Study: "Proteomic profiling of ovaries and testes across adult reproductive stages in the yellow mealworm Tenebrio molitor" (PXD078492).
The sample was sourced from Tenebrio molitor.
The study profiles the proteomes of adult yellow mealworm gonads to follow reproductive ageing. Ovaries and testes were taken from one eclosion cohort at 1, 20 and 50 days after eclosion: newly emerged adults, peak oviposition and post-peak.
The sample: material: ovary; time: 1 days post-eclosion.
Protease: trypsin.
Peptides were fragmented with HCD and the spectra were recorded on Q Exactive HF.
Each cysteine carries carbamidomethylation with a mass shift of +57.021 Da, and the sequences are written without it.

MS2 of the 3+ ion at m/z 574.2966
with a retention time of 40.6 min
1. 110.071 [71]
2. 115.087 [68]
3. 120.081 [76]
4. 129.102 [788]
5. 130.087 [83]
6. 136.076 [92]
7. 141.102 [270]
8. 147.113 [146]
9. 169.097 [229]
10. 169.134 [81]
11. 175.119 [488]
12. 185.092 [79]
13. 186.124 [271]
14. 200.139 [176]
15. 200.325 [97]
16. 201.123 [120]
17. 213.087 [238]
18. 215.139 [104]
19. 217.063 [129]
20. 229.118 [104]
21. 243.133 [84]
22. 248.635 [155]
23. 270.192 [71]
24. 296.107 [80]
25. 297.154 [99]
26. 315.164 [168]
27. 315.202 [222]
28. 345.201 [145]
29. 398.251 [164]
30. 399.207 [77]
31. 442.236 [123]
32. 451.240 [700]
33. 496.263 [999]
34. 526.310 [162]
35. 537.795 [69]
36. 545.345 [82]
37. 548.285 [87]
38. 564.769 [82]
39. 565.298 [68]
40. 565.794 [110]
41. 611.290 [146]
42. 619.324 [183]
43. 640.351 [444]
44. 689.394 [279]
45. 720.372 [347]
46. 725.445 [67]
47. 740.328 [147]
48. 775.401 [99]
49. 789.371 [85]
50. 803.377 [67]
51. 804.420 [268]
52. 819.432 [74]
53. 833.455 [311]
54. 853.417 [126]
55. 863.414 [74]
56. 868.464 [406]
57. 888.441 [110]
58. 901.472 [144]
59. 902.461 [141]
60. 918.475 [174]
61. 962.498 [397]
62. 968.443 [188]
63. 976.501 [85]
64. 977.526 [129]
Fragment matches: 175.119 (y1 +R); 399.207 (y3 +SH); 496.263 (y4 +P); 248.635 (y4(2+)); 611.290 (y5 +D); 740.328 (y6 +E); 853.417 (y7 +L); 968.443 (y8 +D); 270.192 (b2 +RL); 398.251 (b3 +Q); 526.310 (b4 +Q); 640.351 (b5 +N); 868.464 (b7 +ID); 110.071 (immonium H)
Peptide: RLQQNIDLEDPSHR, probability 0.99
Elemental formula: C71H117N25O25 | Error: +1.6 ppm | Intensity explained: 31% | Bond coverage: 11 of 13 | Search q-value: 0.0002 | From protein: Histone acetyltransferase (GEV33_013481, A0A8J6H8F5) | Location: 1410-1423 | Organism: Tenebrio molitor | Precursor neutral mass: 1719.868 Da | Residues the ladder does not order: R1-L2, S12-H13